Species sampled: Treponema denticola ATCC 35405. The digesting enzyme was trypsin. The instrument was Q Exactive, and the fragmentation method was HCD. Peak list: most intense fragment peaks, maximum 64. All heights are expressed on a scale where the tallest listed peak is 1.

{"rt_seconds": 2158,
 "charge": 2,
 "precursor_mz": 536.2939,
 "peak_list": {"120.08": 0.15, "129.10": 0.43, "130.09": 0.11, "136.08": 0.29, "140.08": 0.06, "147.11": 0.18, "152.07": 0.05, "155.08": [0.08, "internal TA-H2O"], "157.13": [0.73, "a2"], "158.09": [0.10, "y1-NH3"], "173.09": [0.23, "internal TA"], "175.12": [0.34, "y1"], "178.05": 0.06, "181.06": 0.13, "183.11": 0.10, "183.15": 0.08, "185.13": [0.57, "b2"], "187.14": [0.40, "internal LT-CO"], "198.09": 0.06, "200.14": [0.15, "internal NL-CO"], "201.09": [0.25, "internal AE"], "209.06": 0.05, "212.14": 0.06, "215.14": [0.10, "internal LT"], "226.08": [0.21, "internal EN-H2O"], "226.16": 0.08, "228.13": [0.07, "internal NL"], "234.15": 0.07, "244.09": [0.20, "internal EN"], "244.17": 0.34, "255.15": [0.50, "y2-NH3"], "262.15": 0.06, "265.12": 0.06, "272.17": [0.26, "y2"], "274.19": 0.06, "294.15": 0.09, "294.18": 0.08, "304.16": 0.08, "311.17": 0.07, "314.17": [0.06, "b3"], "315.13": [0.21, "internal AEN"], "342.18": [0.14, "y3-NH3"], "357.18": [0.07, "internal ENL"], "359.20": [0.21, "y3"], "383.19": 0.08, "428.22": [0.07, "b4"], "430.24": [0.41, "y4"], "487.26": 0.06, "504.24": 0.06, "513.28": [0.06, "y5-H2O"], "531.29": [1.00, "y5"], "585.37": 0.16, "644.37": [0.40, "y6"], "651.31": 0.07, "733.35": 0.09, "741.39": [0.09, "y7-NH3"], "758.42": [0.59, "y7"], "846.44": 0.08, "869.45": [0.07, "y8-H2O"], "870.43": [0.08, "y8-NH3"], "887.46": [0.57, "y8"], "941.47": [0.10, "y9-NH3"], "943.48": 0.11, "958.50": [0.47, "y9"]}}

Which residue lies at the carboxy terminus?
Arginine, i.e. R.

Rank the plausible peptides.
IAENLTASPR
Probability correct: 99%
Alternative assignments: nothing close

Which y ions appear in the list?
y1, y2, y3, y4, y5, y6, y7, y8 and y9.

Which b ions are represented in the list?
b2, b3 and b4.

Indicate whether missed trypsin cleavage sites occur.
Missed sites: 0.